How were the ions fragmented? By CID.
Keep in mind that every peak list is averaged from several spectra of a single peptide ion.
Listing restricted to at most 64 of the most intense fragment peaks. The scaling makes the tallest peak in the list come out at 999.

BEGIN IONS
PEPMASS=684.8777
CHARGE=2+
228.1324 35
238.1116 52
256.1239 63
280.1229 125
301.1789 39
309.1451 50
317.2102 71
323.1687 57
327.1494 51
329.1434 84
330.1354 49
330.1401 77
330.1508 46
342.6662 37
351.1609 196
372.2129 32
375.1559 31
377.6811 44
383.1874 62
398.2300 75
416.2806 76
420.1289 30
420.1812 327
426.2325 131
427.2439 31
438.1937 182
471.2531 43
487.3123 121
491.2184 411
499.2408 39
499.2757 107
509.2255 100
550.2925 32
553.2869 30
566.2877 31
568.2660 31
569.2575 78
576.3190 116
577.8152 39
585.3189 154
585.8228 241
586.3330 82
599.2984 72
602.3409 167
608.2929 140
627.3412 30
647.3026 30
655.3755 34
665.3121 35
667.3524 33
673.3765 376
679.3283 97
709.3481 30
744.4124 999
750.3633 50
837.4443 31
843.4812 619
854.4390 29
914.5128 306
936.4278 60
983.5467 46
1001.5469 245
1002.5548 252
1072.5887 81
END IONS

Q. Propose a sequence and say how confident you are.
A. QAPASAVAADAVVAK (prob. 99%)

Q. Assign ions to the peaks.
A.
| m/z | ion |
|---|---|
| 238.11 | PAS-18 internal |
| 256.12 | PAS internal |
| 280.12 | b3-17 |
| 317.21 | y3 |
| 329.14 | AADA internal |
| 351.16 | b4-17 |
| 416.28 | y4 |
| 426.23 | PASAV internal |
| 438.19 | b5-17 |
| 487.31 | y5 |
| 509.23 | b6-17 |
| 576.32 | y13-18^2+ |
| 585.32 | y13^2+ |
| 602.34 | y6 |
| 608.29 | b7-17 |
| 655.38 | y7-18 |
| 673.38 | y7 |
| 679.33 | b8-17 |
| 744.41 | y8 |
| 750.36 | b9-17 |
| 843.48 | y9 |
| 914.51 | y10 |
| 936.43 | b11-17 |
| 983.55 | y11-18 |
| 1001.55 | y11 |
| 1002.55 | y11 13C |
| 1072.59 | y12 |

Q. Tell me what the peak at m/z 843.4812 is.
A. The peak at m/z 843.4812 belongs to y9, i.e. the last 9 residues (VAADAVVAK), charge 1+.